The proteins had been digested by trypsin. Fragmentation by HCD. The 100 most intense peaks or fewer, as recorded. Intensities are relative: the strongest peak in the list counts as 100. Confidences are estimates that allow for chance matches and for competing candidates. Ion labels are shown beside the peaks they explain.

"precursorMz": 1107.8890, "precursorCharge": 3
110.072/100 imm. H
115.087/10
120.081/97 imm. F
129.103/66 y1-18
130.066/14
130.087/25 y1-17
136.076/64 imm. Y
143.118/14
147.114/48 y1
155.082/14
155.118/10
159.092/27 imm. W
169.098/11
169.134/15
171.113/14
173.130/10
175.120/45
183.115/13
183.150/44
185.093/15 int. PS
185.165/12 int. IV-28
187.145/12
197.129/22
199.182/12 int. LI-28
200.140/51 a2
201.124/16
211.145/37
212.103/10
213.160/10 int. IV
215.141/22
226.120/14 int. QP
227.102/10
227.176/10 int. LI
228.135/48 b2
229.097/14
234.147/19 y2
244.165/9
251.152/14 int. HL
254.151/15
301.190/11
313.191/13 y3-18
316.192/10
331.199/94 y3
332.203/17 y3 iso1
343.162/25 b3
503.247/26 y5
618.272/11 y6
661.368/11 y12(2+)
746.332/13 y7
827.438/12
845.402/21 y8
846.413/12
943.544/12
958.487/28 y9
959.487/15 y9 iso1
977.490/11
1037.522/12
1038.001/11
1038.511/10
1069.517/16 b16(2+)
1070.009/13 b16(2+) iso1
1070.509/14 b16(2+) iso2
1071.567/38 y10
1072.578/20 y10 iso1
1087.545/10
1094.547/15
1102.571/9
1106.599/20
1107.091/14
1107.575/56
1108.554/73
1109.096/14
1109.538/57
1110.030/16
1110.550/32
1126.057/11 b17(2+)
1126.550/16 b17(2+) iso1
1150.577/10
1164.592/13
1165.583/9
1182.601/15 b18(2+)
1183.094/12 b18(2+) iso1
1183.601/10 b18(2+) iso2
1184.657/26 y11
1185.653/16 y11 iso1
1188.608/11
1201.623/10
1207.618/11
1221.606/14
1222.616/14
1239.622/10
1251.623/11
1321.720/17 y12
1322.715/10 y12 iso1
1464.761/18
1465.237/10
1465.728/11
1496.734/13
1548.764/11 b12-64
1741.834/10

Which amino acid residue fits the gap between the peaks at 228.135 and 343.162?
Taking the difference yields 115.027, in agreement with aspartate (D), residue mass 115.027.

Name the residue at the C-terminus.
K, lysine.

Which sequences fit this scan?
NLDFLEM[Oxidation]WRPFFQPYHLIIVQDGDPSK
Estimated confidence: almost certain
Close rivals: none

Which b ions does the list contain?
b2, b3, b16, b17 and b18.

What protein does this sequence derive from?
UDP-arabinopyranose mutase (LOC123097184, A0A3B6JJQ0), residues 31 to 57; the same sequence is also encoded elsewhere (other genes: 4).

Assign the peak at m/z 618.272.
The peak at m/z 618.272 comes from y6, that is, the last 6 residues (DGDPSK), charge 1+.

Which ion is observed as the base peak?
m/z 110.072 is due to imm. H, that is, the immonium ion of histidine.